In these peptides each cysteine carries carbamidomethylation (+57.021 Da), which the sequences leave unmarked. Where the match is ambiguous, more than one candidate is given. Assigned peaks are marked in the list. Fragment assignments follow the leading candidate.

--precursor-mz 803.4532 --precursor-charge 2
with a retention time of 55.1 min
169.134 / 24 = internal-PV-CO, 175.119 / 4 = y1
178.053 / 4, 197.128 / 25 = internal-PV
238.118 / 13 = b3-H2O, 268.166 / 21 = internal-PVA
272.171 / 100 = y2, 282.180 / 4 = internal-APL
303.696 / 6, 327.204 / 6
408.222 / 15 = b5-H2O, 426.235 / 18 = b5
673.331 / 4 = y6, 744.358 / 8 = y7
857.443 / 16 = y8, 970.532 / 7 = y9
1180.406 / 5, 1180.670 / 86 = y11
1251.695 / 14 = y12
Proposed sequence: GTPVAPLLLAANTDPR
Probability: 0.99
Theoretical neutral mass: 1604.8886 Da; Precursor mass error: +2.0 ppm; Intensity explained: 95%; Backbone bonds with an ion: 8 of 15; Protein match: Cytochrome P450 (RAM_03315, A0A9R0NR81); Order not shown by the fragments: G1-V4, P6-L7, A11-D14

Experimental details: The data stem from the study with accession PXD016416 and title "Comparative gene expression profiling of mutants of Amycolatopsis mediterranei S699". The biological source of the sample is Amycolatopsis mediterranei S699. Conditions of this sample: material: cells. Proteins were proteolysed with trypsin. The measurements were made on Q Exactive.